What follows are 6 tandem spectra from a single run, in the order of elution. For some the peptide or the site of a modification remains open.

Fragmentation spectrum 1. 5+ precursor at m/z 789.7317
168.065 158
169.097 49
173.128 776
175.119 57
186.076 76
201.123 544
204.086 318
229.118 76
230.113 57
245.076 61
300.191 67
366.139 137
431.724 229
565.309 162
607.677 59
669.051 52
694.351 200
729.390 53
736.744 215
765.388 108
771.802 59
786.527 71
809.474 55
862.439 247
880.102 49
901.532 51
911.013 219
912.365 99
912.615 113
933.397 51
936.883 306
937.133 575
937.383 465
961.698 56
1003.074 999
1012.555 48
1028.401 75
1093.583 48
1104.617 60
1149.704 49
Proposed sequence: TVVEDDEDEDGDDLLHHHHGSHC[Carbamidomethyl]SSSGDPAEYNLR (0.90)
Neutral mass: 3943.622 Da
Peak identities:
168.065 158 ?
169.097 49 internal-PA
173.128 776 a2
175.119 57 y1
186.076 76 ?
201.123 544 b2
204.086 318 ?
229.118 76 internal-VE
230.113 57 ?
245.076 61 internal-ED
300.191 67 b3
366.139 137 ?
431.724 229 y7++
565.309 162 y4
607.677 59 ?
669.051 52 ?
694.351 200 y5
729.390 53 ?
736.744 215 ?
765.388 108 y6
771.802 59 ?
786.527 71 ?
809.474 55 ?
862.439 247 y7
880.102 49 ?
901.532 51 ?
911.013 219 ?
912.365 99 ?
912.615 113 ?
933.397 51 ?
936.883 306 ?
937.133 575 ?
937.383 465 ?
961.698 56 ?
1003.074 999 ?
1012.555 48 ?
1028.401 75 b28+++
1093.583 48 ?
1104.617 60 ?
1149.704 49 ?

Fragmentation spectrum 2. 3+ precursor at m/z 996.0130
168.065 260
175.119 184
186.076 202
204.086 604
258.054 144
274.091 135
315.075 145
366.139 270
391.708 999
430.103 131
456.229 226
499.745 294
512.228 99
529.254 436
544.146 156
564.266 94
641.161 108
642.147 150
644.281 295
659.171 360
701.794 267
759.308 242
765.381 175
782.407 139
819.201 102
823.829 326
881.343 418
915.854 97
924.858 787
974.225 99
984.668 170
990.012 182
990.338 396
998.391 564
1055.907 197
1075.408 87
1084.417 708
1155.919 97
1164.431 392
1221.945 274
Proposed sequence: C[Carbamidomethyl]N[Ammonia-loss]GDNDC[Carbamidomethyl]GDFSDEDDC[Carbamidomethyl]ESEPRPPC[Carbamidomethyl]R (0.70) or none of these (0.30)
Neutral mass: 2985.017 Da
Peak identities:
168.065 260 ?
175.119 184 y1
186.076 202 ?
204.086 604 ?
258.054 144 b2
274.091 135 ?
315.075 145 b3
366.139 270 ?
391.708 999 y6++
430.103 131 b4
456.229 226 y7++
499.745 294 y8++
512.228 99 y4-NH3
529.254 436 y4
544.146 156 b5
564.266 94 y9++
641.161 108 b6-H2O
642.147 150 b6-NH3
644.281 295 y10++
659.171 360 b6
701.794 267 y11++
759.308 242 y12++
765.381 175 y6-NH3
782.407 139 y6
819.201 102 b7
823.829 326 y13++
881.343 418 y14++
915.854 97 y15-H2O++
924.858 787 y15++
974.225 99 b9-NH3
984.668 170 ?
990.012 182 precursor-H2O+++
990.338 396 precursor-NH3+++
998.391 564 y16++
1055.907 197 y17++
1075.408 87 y18-H2O++
1084.417 708 y18++
1155.919 97 y19-NH3++
1164.431 392 y19++
1221.945 274 y20++

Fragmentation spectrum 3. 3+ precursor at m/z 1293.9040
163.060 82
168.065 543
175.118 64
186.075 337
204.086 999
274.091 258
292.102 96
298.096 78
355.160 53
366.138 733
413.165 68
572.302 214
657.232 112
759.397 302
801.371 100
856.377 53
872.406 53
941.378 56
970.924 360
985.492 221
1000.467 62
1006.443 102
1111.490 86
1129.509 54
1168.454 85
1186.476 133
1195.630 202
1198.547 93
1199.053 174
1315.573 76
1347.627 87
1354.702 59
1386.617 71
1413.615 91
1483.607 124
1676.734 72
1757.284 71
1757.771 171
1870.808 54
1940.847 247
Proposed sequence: C[Carbamidomethyl]HESQGELSSAPEAPGTQ[Deamidated]EGPTC[Carbamidomethyl]DGTPLPEPGTSELR (0.30) or C[Carbamidomethyl]HESQGELSSAPEAPGTQEGPTC[Carbamidomethyl]DGTPLPEPGTSELR with an M+1 precursor (0.15) or none of these (0.55)
The extra dalton could be deamidation or an isotope peak.
Neutral mass: 3878.690 Da
Peak identities under the best match:
163.060 82 ?
168.065 543 ?
175.118 64 y1
186.075 337 ?
204.086 999 ?
274.091 258 ?
292.102 96 ?
298.096 78 b2
355.160 53 internal-EAPG
366.138 733 ?
413.165 68 internal-Q[Deamidated]EGP
572.302 214 ?
657.232 112 ?
759.397 302 y7
801.371 100 ?
856.377 53 ?
872.406 53 ?
941.378 56 b8
970.924 360 ?
985.492 221 y9
1000.467 62 ?
1006.443 102 ?
1111.490 86 ?
1129.509 54 ?
1168.454 85 ?
1186.476 133 b11
1195.630 202 y11
1198.547 93 ?
1199.053 174 y23++
1315.573 76 ?
1347.627 87 ?
1354.702 59 ?
1386.617 71 ?
1413.615 91 ?
1483.607 124 b14
1676.734 72 ?
1757.284 71 ?
1757.771 171 ?
1870.808 54 ?
1940.847 247 ?

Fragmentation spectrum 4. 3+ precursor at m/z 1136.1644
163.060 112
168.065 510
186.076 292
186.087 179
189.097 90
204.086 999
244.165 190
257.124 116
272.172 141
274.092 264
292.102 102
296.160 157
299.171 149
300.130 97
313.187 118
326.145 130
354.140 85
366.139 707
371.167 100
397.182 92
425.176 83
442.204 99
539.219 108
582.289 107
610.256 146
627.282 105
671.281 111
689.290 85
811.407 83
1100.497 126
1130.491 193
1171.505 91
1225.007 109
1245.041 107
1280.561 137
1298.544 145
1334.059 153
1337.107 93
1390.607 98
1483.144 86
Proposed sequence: GGGQAANALAFGNSWQEETRPGC[Carbamidomethyl]GATEP[Oxidation]GDC[Carbamidomethyl]PK (0.40) or none of these (0.60)
Neutral mass: 3405.471 Da
Peak identities:
163.060 112 ?
168.065 510 ?
186.076 292 ?
186.087 179 ?
189.097 90 ?
204.086 999 ?
244.165 190 y2
257.124 116 internal-GQA
272.172 141 ?
274.092 264 ?
292.102 102 ?
296.160 157 ?
299.171 149 internal-NAL
300.130 97 b4
313.187 118 ?
326.145 130 ?
354.140 85 b5-NH3
366.139 707 ?
371.167 100 b5
397.182 92 ?
425.176 83 b6-NH3
442.204 99 b6
539.219 108 b7-NH3
582.289 107 ?
610.256 146 b8-NH3
627.282 105 b8
671.281 111 y6-H2O
689.290 85 y6
811.407 83 b10
1100.497 126 b22++
1130.491 193 precursor-NH3+++
1171.505 91 ?
1225.007 109 y22++
1245.041 107 ?
1280.561 137 ?
1298.544 145 y23++
1334.059 153 y24++
1337.107 93 ?
1390.607 98 y25++
1483.144 86 y27++

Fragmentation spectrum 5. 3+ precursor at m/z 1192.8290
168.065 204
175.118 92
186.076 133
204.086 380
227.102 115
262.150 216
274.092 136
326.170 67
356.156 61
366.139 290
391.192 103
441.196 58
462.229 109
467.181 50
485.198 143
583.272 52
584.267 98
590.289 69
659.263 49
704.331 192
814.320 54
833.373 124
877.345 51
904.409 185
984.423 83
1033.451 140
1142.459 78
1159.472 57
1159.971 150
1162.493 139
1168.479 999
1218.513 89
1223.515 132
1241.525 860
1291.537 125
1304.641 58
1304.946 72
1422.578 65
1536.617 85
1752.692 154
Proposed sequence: QEPEVN[Deamidated]GGSGDAVPSGNEVSENMEEEAENQAESR (0.90)
Neutral mass: 3575.465 Da
Peak identities:
168.065 204 ?
175.118 92 y1
186.076 133 ?
204.086 380 ?
227.102 115 internal-EP
262.150 216 y2
274.092 136 ?
326.170 67 internal-PEV
356.156 61 internal-PSGN
366.139 290 ?
391.192 103 y3
441.196 58 internal-PEVN[Deamidated]
462.229 109 y4
467.181 50 b4-NH3
485.198 143 internal-PSGNE
583.272 52 b5
584.267 98 internal-PSGNEV
590.289 69 y5
659.263 49 ?
704.331 192 y6
814.320 54 ?
833.373 124 y7
877.345 51 ?
904.409 185 y8
984.423 83 ?
1033.451 140 y9
1142.459 78 b12
1159.472 57 y21-H2O++
1159.971 150 y21-NH3++
1162.493 139 y10
1168.479 999 y21++
1218.513 89 ?
1223.515 132 b13-H2O
1241.525 860 b13
1291.537 125 y11
1304.641 58 ?
1304.946 72 ?
1422.578 65 y12
1536.617 85 y13
1752.692 154 y15

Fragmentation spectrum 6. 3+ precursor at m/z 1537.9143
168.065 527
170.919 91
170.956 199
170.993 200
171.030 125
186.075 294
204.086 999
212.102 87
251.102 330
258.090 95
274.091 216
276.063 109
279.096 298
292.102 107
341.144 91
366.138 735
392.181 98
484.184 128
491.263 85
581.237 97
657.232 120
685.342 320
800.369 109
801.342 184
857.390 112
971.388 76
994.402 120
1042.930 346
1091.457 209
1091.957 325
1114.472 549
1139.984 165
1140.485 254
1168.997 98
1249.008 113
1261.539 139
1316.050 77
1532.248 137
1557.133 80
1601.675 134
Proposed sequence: DYLC[Carbamidomethyl]DGQEDC[Carbamidomethyl]EDGSDELDC[Carbamidomethyl]GPPPPC[Carbamidomethyl]EPNEFPC[Carbamidomethyl]GN[Deamidated]GHC[Carbamidomethyl]ALK (0.90)
Neutral mass: 4610.721 Da
Peak identities:
168.065 527 ?
170.919 91 ?
170.956 199 ?
170.993 200 ?
171.030 125 ?
186.075 294 ?
204.086 999 ?
212.102 87 ?
251.102 330 a2
258.090 95 ?
274.091 216 ?
276.063 109 ?
279.096 298 b2
292.102 107 ?
341.144 91 internal-EPN
366.138 735 ?
392.181 98 b3
484.184 128 internal-PPC[Carbamidomethyl]E
491.263 85 y4
581.237 97 internal-PPPC[Carbamidomethyl]E
657.232 120 ?
685.342 320 y6
800.369 109 y7
801.342 184 y14++
857.390 112 y8
971.388 76 ?
994.402 120 y17++
1042.930 346 y18++
1091.457 209 y19++
1091.957 325 y19++ isotope
1114.472 549 y10
1139.984 165 y20++
1140.485 254 y20++ isotope
1168.997 98 ?
1249.008 113 ?
1261.539 139 y11
1316.050 77 ?
1532.248 137 precursor-NH3+++
1557.133 80 ?
1601.675 134 y14

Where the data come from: Proteins were subjected to digestion with trypsin. Fragmentation | HCD.